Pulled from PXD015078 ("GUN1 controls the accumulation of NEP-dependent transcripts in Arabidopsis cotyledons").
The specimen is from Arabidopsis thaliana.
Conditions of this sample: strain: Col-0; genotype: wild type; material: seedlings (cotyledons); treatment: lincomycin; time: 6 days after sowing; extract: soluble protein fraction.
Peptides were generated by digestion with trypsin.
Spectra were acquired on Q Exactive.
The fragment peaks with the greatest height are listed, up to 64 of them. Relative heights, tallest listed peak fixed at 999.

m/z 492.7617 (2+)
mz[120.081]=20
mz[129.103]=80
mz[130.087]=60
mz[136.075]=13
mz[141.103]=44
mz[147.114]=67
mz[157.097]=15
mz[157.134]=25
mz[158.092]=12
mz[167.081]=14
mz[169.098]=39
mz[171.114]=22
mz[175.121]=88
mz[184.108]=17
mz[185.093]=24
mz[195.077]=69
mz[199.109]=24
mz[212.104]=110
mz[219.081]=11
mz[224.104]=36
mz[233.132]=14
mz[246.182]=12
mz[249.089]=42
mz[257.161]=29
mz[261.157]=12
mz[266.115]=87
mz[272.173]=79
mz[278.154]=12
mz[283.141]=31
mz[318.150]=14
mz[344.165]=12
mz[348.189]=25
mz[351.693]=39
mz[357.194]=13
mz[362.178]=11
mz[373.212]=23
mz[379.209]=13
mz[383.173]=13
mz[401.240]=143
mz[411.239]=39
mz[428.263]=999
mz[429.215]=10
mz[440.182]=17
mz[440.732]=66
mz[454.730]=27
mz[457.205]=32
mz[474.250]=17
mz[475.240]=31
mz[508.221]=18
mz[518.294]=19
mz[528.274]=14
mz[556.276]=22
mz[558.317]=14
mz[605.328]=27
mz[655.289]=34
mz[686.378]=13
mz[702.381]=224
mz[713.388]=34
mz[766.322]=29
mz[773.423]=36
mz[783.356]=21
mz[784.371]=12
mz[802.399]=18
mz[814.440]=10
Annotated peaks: 129.10: y1-H2O | 130.09: y1-NH3 | 147.11: y1 | 184.11: a2 | 195.08: b2-NH3 | 212.10: b2 | 246.18: y2 | 266.12: b3-NH3 | 283.14: b3 | 351.69: y7++ | 457.21: internal PSSNA | 518.29: y5 | 556.28: internal PSSNAV | 605.33: y6 | 702.38: y7 | 773.42: y8
Best candidate: NPAPSSNAVK
P(correct): 99%
Mods: none; Molecular formula: C41H69N13O15; Mass error: +5.3 ppm; Bond coverage: 6 of 9; Precursor neutral mass: 983.509 Da; Residues whose order the peaks leave open: N1-P2, S6-A8